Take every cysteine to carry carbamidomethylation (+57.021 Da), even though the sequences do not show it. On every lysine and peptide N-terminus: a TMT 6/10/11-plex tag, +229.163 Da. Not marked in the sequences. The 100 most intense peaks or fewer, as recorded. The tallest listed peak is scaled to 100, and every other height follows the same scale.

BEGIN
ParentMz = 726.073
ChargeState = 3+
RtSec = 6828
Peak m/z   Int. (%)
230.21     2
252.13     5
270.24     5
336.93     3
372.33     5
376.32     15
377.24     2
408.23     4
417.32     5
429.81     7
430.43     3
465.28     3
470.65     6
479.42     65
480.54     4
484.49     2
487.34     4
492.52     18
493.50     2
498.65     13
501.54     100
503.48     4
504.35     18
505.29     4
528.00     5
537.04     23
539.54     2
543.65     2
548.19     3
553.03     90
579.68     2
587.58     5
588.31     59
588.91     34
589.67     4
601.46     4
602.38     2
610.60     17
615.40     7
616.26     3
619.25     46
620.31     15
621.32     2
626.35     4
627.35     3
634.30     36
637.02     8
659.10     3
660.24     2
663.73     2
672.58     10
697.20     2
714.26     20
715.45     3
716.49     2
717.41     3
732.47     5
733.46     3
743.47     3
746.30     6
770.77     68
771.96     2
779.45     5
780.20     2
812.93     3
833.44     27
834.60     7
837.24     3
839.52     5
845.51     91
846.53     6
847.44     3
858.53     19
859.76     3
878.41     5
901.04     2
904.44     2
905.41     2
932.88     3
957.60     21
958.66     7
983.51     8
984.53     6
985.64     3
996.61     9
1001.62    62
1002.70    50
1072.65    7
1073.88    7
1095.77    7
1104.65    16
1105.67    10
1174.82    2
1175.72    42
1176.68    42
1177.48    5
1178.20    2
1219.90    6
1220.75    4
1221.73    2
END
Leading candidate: GSQIGADVFAPATIDQK (0.99)
Chemical formula: C91[13C]8H160N22[15N]2O30
Calculated monoisotopic mass: 2175.1941 Da
Share of listed intensity explained: 65%
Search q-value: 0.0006
Termini: one end was not made by the enzyme
Ions assigned: y7++ = 501.54, b9++ = 553.03, b14-H2O++ = 770.77, b8++ = 479.42, y7 = 1001.62, b10++ = 588.31, y7 13C = 1002.70, y3 = 619.25, b10 = 1175.72, y5 = 833.44, y8++ = 537.04, b8 = 957.60, b7 = 858.53, y2 = 504.35, y9++ = 610.60, b9 = 1104.65, y3 13C = 620.31, y1 = 376.32, b9 13C = 1105.67, b12++ = 672.58, y7-H2O = 983.51, y8 = 1072.65, y5 13C = 834.60, b4 = 615.40, b8 13C = 958.66, y7-H2O 13C = 984.53, y4 = 732.47, b14++ = 779.45, y2 13C = 505.29, y2-NH3 = 487.34, b6 = 743.47, y4 13C = 733.46, b4 13C = 616.26, y11++ = 717.41, y1 13C = 377.24, b16++ = 901.04

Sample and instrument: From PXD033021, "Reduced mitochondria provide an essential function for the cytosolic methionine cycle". Sample species: Paratrimastix pyriformis. The protein sample was treated with trypsin for digestion. Instrument: Orbitrap Fusion; fragmentation: CID. Fragments were measured at unit resolution, so match them within 0.5 m/z.